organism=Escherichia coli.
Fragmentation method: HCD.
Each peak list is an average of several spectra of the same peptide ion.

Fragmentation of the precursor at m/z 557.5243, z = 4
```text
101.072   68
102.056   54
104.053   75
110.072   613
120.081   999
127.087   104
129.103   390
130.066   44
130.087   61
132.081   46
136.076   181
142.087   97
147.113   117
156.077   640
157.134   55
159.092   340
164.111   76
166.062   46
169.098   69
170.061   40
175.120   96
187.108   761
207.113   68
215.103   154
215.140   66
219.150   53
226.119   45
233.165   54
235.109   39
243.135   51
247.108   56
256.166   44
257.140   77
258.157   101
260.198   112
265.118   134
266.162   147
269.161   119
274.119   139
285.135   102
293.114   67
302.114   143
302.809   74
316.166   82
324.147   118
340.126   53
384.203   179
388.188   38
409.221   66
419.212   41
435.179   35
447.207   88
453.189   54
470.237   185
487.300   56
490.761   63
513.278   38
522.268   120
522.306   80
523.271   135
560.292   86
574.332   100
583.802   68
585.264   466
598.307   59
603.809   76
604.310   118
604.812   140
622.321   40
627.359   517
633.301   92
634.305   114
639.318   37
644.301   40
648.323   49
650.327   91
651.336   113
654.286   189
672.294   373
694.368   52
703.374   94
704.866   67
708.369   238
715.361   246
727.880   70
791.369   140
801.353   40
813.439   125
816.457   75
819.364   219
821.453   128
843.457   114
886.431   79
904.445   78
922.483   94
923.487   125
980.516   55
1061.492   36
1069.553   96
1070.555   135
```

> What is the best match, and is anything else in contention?
RTPDDSFLEWHKPAFMLH
ID confidence: 99%
Other contenders: -

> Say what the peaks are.
102.056,Imm-E
104.053,Imm-M
110.072,Imm-H
120.081,Imm-F
156.077,y1+
159.092,Imm-W
258.157,b2+
269.161,y2+
316.166,int. PAF
435.179,int. EWH-H2O
447.207,int. PAFM
453.189,int. EWH
470.237,b4+
490.761,y8++
560.292,int. PAFML
583.802,y9++
585.264,b5+
639.318,y10-H2O++
644.301,a6+
648.323,y10++
654.286,b6-H2O+
672.294,b6+
704.866,y11++
715.361,y6+
791.369,a7+
801.353,b7-H2O+
819.364,b7+
843.457,y7+
980.516,y8+
1061.492,b9+

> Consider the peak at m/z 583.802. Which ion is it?
m/z 583.802: y9++, the last 9 residues (WHKPAFMLH), charge 2+.

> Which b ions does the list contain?
b2, b4, b5, b6, b7 and b9.